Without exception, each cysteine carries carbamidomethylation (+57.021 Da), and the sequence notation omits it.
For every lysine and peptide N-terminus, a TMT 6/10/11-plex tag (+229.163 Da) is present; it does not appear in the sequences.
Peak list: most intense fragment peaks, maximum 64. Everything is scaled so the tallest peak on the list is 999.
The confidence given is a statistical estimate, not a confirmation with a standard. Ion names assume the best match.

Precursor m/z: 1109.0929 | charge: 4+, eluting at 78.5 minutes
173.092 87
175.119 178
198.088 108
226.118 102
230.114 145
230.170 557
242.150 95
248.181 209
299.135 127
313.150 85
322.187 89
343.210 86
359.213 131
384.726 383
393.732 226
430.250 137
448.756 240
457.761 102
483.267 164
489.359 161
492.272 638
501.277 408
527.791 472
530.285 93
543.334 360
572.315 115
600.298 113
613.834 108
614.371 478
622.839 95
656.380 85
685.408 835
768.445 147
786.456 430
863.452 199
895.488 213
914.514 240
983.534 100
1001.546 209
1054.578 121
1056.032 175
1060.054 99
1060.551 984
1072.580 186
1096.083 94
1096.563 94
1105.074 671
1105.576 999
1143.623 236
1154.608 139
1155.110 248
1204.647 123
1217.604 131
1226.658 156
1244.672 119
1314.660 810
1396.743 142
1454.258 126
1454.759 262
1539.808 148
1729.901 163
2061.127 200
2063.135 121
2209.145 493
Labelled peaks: 173.092 int AT | 175.119 y_1 | 226.118 int PQ | 230.114 int TQ | 230.170 cleaved tag | 242.150 int LQ | 322.187 y_2 | 359.213 b_1 | 430.250 b_2 | 530.285 y_4 | 543.334 b_3 | 600.298 y_10-18^2 | 614.371 b_4 | 685.408 b_5 | 768.445 b_6-18 | 786.456 b_6 | 863.452 y_7 | 895.488 int PYYNK | 914.514 b_7 | 983.534 b_8-18 | 1001.546 b_8 | 1054.578 b_9-18 | 1072.580 b_9 | 1096.563 y_16-17^2 | 1105.074 y_16^2 | 1105.576 y_16^2 13C | 1143.623 b_10 | 1154.608 y_17^2 | 1155.110 y_17^2 13C | 1217.604 y_10 | 1226.658 b_11-18 | 1244.672 b_11 | 1314.660 y_11 | 1396.743 y_22^2 | 2209.145 y_16
Candidates, best first:
* EAIAATQSAATLGLNGSLQVVPYYNKPPQEGLYAHFR - firm, 99%
Molecular formula: C196[13C]8H316N50[15N]2O58; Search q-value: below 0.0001; Source protein: 4-hydroxy-tetrahydrodipicolinate synthase (dapA, Q31M42); Residues: 89-125; Precursor neutral mass: 4432.342 Da; Order not fixed by the main ion series: L12-N15, G16-V20, P22-K26, P28-E30, G31-Y33, A34-H35

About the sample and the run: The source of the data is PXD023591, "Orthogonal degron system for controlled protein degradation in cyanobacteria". Species of origin: Synechococcus elongatus PCC 7942 = FACHB-805. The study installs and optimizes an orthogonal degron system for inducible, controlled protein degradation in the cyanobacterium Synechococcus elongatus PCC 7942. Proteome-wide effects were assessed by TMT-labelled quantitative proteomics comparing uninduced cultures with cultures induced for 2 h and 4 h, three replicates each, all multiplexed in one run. Experimental condition: strain: PCC 7942; method: TMT labelling, nanoLC-MS/MS Q Exactive HF-X, HCD DDA; mixed conditions: uninduced, 2 h induced, 4 h induced degron system (3 replicates each). Proteolysis was carried out with trypsin.